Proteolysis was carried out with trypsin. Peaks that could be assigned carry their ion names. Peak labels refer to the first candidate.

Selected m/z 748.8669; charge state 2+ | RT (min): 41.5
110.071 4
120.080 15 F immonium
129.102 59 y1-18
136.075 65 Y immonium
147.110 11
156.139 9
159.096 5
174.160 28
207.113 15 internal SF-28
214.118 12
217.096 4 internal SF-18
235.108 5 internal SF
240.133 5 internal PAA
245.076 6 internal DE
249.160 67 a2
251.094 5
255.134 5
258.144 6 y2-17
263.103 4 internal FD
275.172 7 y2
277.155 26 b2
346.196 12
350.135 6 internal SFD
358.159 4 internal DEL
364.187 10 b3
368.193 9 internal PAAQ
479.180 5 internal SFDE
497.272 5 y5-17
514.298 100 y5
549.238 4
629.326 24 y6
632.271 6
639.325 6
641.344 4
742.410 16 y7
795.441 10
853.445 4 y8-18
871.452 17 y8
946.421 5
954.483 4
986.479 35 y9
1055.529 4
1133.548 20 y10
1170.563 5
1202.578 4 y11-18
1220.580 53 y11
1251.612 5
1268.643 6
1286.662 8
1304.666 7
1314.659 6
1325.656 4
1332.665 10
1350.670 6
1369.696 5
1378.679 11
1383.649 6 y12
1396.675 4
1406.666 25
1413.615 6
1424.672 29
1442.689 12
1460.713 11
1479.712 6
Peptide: IYSFDELDPAAQK
Match confidence: almost certain, 99%
Mass error: -0.2 ppm | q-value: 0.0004 | Observed mass: 1495.719 Da | Stretches of unproven order: P9-A11, Q12-K13